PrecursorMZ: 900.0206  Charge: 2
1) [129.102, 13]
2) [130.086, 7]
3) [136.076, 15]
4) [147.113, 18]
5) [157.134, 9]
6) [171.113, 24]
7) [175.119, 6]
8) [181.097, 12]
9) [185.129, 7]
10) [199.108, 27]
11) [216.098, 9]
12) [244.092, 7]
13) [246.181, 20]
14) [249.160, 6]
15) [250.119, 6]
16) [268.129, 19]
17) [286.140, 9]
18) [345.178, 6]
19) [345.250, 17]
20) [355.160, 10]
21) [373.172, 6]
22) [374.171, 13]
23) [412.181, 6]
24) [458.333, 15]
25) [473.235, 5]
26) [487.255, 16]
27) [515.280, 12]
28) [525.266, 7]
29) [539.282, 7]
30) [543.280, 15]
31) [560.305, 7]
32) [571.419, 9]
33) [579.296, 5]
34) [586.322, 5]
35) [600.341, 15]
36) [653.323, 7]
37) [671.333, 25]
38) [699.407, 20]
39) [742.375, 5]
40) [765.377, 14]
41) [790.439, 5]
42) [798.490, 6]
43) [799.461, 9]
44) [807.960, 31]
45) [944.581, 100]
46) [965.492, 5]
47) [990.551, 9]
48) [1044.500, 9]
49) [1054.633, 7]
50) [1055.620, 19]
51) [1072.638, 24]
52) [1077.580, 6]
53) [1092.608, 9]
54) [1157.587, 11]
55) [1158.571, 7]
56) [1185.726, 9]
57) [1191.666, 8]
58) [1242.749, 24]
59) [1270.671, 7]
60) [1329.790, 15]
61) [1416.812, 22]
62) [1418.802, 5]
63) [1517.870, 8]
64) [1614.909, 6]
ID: LAPTSSGLQPFEIIVVK
Est. probability: 99%
Mods: none | Molecular formula: C84H139N19O24 | Calculated mass: 1798.0240 Da | Error: +1.5 ppm | Bonds covered: 13 of 16 | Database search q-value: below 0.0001 | Residues the ladder does not order: L1-A2, P10-E12
Annotation: 147.113 [y1 +K]; 246.181 [y2 +V]; 345.250 [y3 +V]; 458.333 [y4 +I]; 571.419 [y5 +I]; 944.581 [y8 +PFE]; 1072.638 [y9 +Q]; 1185.726 [y10 +L]; 1242.749 [y11 +G]; 1329.790 [y12 +S]; 1416.812 [y13 +S]; 1517.870 [y14 +T]; 1614.909 [y15 +P]; 807.960 [y15++]; 185.129 [b2 +LA]; 129.102 [y1-H2O]; 130.086 [y1-NH3]; 1054.633 [y9-H2O]; 1055.620 [y9-NH3]; 539.282 [b6-H2O]; 157.134 [a2]; 171.113 [internal GL]; 181.097 [internal PT-H2O]; 199.108 [internal PT]; 268.129 [internal PTS-H2O]; 286.140 [internal PTS]; 345.178 [internal SSGL]; 373.172 [internal PTSS]; 374.171 [internal PFE]; 487.255 [internal PFEI]; 543.280 [internal PTSSGL]; 600.341 [internal PFEII]; 699.407 [internal PFEIIV]

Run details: The origin of the sample is Maribacter sp. MAR_2009_72. Recorded for this sample: strain: MAR_2009_72 (DSM 29384); material: cells; medium: HaHa_100V with 0.3 g/L casamino acids; treatment: galactose; dose: 2 g/L; time: harvest at OD600 0.25. Digestion of the proteins employed trypsin. The spectra come from Q Exactive HF, and fragmentation was by HCD.